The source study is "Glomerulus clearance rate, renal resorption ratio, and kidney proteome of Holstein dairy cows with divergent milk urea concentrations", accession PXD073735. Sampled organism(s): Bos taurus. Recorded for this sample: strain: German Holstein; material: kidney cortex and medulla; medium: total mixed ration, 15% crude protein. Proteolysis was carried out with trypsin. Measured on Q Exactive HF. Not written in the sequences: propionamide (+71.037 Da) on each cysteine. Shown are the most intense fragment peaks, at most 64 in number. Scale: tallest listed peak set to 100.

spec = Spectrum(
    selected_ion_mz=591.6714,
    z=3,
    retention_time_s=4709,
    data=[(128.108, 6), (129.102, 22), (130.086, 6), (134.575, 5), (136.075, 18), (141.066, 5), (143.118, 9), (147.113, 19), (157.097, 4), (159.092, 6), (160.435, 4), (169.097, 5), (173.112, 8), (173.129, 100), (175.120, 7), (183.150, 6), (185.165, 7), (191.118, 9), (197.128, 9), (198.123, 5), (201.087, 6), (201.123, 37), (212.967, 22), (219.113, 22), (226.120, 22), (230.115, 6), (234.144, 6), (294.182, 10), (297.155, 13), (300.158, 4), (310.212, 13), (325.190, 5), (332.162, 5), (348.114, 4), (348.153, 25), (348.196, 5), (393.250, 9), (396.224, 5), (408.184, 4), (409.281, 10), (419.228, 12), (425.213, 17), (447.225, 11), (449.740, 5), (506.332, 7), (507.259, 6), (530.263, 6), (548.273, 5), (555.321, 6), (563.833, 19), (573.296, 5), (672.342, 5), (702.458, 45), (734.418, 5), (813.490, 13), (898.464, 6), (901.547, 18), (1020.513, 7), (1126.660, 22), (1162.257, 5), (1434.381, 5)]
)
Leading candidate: SIFAEVPQAQPVLVFK, 0.99
Modified residues: none | Calculated mass: 1771.9873 Da | Precursor error: +2.9 ppm | Matched intensity: 74% | Measured neutral mass: 1771.992 Da | Termini: one end was not made by the enzyme | Order not fixed by the main ion series: S1-I2, P7-Q8, A9-Q10, P11-V12
Fragment annotation: y1-H2O at 129.10 | y1-NH3 at 130.09 | y1 at 147.11 | a2 at 173.13 | int. FA-CO at 191.12 | y3(2+) at 197.13 | int. PQ-CO at 198.12 | int. AE at 201.09 | b2 at 201.12 | int. FA at 219.11 | int. PQ at 226.12 | y2 at 294.18 | int. PQA at 297.16 | int. PVL at 310.21 | int. VPQ at 325.19 | int. FAE at 348.15 | b3 at 348.20 | y3 at 393.25 | int. VPQA at 396.22 | int. PVLV at 409.28 | b4 at 419.23 | int. PQAQ at 425.21 | int. FAEV at 447.23 | y4 at 506.33 | b5-H2O at 530.26 | b5 at 548.27 | y10-NH3(2+) at 555.32 | y10(2+) at 563.83 | y6 at 702.46 | y7-NH3 at 813.49 | y8 at 901.55 | y10 at 1126.66